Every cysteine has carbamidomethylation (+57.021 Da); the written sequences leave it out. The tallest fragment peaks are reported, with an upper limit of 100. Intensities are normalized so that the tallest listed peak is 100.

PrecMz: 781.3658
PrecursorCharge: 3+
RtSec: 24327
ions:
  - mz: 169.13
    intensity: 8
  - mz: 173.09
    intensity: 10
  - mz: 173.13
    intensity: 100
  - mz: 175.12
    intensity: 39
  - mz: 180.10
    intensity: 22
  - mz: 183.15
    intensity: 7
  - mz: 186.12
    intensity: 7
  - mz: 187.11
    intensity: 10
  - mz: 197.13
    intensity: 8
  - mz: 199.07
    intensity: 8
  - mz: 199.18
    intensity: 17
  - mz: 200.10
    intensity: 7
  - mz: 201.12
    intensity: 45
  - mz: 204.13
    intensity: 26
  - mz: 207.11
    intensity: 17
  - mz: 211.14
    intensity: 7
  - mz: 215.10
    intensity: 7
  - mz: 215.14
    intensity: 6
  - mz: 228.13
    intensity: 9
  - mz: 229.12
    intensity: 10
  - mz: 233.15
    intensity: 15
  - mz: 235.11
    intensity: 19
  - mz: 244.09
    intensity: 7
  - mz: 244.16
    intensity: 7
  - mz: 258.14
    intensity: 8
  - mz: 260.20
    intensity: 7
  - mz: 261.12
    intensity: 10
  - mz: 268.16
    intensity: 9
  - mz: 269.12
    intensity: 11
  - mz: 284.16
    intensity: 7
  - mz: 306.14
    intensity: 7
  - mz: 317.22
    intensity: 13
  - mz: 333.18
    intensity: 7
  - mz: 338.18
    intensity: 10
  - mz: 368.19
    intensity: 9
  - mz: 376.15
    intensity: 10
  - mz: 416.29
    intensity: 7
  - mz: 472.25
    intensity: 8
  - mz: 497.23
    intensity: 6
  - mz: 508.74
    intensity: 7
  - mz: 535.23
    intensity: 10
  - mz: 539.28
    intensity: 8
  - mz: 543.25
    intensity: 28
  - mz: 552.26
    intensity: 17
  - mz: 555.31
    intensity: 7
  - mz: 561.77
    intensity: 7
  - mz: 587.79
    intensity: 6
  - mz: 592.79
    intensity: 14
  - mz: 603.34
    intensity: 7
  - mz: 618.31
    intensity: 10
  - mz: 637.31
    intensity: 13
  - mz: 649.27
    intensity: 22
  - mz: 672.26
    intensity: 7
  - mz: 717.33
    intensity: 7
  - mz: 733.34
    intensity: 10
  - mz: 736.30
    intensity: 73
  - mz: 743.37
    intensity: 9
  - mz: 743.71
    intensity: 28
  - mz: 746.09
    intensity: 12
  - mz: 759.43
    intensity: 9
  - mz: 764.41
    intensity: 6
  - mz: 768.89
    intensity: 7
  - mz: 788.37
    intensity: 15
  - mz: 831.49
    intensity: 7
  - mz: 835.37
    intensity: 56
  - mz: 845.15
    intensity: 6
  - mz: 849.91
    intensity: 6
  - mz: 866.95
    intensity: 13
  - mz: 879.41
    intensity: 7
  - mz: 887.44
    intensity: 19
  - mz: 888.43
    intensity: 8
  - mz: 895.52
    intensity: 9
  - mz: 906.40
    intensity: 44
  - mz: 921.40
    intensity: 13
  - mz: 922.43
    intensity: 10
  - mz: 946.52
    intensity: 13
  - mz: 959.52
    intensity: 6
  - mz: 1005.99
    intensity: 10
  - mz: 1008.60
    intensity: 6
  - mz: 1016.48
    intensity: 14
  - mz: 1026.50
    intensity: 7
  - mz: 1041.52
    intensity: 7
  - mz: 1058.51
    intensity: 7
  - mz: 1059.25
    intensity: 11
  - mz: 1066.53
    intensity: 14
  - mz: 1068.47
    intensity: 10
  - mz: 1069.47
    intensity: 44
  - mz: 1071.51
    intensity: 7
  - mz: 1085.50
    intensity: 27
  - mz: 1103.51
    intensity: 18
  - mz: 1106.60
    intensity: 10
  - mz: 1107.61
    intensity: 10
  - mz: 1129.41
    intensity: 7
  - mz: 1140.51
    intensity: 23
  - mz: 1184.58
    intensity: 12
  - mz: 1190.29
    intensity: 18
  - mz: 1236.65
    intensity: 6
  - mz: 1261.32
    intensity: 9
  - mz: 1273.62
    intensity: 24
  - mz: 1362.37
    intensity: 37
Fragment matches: 175.12 = y1, 258.14 = SVA internal, 306.14 = AYA internal, 508.74 = b9(2+), 535.23 = y4, 543.25 = b10-18(2+), 552.26 = b10(2+), 592.79 = b11-18(2+), 637.31 = b12(2+), 649.27 = y5, 717.33 = b6, 736.30 = y6, 788.37 = b7, 835.37 = y7, 887.44 = b8, 906.40 = y8, 1016.48 = b9, 1069.47 = y9, 1085.50 = b10-18, 1103.51 = b10, 1140.51 = y10, 1184.58 = b11-18, 1273.62 = b12
Putative peptide: MAITHYAVESVAYAVSNNMDR (prob. 0.99)
PTMs: none
Elemental formula: C100H156N28O33S2
Calculated monoisotopic mass: 2341.0831 Da
Mass error: -3.2 ppm
Intensity explained: 38%
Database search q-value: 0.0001
Measured neutral mass: 2341.076 Da

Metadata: The sample was prepared from Trichoplax sp. H2. Sample conditions: material: whole animals. The protein sample was treated with trypsin for digestion. The fragmentation method was HCD, and the measurements were made on Q Exactive.